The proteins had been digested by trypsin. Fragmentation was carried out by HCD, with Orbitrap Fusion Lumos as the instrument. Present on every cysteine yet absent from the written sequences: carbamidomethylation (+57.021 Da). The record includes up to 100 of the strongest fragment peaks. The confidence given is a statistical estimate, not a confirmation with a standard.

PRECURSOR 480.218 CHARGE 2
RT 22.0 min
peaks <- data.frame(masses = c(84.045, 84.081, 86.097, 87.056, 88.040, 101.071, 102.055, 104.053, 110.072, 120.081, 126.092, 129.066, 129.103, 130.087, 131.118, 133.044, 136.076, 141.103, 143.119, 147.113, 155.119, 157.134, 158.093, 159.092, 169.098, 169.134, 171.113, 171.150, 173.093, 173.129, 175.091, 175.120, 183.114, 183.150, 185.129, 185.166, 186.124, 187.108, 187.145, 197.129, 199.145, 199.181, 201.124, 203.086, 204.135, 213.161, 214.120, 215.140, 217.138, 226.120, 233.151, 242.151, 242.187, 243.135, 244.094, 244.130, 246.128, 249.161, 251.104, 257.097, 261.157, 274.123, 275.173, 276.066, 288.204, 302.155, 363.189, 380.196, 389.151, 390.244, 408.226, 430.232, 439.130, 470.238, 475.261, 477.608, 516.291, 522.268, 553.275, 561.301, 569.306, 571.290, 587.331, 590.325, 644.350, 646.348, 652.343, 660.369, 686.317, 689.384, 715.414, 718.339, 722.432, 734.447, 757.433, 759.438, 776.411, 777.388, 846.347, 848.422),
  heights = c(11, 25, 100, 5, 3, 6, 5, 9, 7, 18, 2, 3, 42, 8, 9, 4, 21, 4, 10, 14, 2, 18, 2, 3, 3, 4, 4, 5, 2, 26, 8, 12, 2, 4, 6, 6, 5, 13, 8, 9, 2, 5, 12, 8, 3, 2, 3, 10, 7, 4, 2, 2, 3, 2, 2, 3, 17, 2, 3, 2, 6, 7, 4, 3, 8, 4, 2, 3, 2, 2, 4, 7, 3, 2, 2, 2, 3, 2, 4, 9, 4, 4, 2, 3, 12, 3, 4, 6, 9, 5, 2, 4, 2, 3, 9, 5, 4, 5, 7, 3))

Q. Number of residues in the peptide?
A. Residues: 7.

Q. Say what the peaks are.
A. 147.113: y(1) +K; 261.157: y(2) +N; 408.226: y(3) +F; 571.290: y(4) +Y; 686.317: y(5) +D; 846.347: y(6) +C; 274.123: b(2) +LC; 389.151: b(3) +D; 129.103: y(1)-H2O; 130.087: y(1)-NH3; 244.130: y(2)-NH3; 553.275: y(4)-H2O; 246.128: a(2); 439.130: int. CDY; 84.081: immonium K-NH3; 86.097: immonium L/I; 87.056: immonium N; 88.040: immonium D; 120.081: immonium F; 133.044: immonium C(cam); 136.076: immonium Y

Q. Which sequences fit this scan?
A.
1) LCDYFNK [99%]

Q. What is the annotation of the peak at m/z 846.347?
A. You are looking at y(6) at m/z 846.347, which corresponds to the last 6 residues (CDYFNK), charge 1+.

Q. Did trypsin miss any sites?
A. Zero.

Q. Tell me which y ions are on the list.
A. y1, y2, y3, y4, y5 and y6.